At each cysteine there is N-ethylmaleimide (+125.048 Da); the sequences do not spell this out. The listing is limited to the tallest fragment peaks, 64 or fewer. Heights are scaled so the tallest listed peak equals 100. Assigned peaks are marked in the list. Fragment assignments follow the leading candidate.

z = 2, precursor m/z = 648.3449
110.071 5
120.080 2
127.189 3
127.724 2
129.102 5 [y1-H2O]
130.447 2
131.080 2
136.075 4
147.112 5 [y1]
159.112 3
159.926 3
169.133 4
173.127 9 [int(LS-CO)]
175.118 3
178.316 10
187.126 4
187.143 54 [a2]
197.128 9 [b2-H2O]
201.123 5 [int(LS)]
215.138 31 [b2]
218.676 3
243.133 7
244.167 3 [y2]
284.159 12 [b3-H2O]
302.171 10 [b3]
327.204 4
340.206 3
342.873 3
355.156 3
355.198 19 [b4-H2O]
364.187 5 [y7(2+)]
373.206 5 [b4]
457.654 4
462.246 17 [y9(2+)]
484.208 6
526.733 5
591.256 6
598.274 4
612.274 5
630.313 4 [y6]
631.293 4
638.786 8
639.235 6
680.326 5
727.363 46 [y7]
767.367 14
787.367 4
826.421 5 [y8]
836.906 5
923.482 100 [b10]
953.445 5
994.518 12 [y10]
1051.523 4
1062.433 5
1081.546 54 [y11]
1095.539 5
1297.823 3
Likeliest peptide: TLSAPVPAADEPK
Probability: 99%
PTMs: none
Molecular formula: C57H94N14O20
Precursor error: -1.3 ppm
Source protein: Uncharacterized protein (FGENESH: predicted gene_1.505, A0A0K3C4S4)
Location: 7-19
Protein's organism: Rhodotorula toruloides
Termini: one end was not made by the enzyme

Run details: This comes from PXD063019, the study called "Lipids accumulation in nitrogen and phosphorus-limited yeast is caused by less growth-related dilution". The study covers Yarrowia lipolytica and Rhodotorula toruloides. Sample conditions: strain: IFO0880; material: cells; method: label-free data-dependent acquisition, Orbitrap Fusion Lumos. Digestion was done with trypsin. Which fragmentation method? HCD.